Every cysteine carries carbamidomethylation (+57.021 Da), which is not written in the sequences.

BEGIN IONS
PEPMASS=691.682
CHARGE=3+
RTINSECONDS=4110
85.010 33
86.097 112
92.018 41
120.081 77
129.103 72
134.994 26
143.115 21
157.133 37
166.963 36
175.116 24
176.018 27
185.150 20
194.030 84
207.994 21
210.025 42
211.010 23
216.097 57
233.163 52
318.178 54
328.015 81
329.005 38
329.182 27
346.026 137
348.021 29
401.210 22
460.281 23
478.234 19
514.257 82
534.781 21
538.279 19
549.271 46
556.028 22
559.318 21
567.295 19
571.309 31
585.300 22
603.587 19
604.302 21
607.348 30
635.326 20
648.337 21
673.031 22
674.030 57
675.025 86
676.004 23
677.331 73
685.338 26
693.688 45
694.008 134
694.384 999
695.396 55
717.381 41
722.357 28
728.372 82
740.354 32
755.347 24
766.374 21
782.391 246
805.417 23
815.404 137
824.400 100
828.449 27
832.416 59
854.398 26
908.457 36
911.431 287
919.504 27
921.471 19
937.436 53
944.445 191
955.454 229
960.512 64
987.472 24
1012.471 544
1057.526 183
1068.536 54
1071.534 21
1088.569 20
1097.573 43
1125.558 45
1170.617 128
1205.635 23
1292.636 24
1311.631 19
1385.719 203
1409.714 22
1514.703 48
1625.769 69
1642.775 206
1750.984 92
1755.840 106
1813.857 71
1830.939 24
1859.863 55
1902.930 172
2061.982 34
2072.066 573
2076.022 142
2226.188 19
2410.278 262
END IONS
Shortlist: {"VAFIQACWHKDIVDQSR": "very high"}
Formula: C92H141N27O26S
Calculated monoisotopic mass: 2072.0262 Da
Bonds covered: 12 of 16
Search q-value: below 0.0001
Precursor neutral mass: 2072.024 Da
Order not fixed by the main ion series: C7-W8, V13-S16
Assignments: y13 = 1642.775, y15 = 1902.930, y7-NH3 = 815.404, Imm-L/I = 86.097, y14 = 1755.840, Imm-F = 120.081, y13-NH3 = 1625.769, y8 = 960.512, y7 = 832.416, b3 = 318.178, y12 = 1514.703, y9 = 1097.573, y6 = 717.381, y11++ = 722.357, y16++ = 987.472, y1 = 175.116, a2 = 143.115, b5 = 559.318, y5 = 604.302

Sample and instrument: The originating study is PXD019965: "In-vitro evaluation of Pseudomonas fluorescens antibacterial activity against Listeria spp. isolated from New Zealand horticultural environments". This sample is of Pseudomonas fluorescens origin. Sample conditions: material: cells; medium: BHI broth; time: 24 h growth; extract: whole-cell lysate, tryptic digest. The proteins were cleaved with trypsin. Acquired on TripleTOF 6600.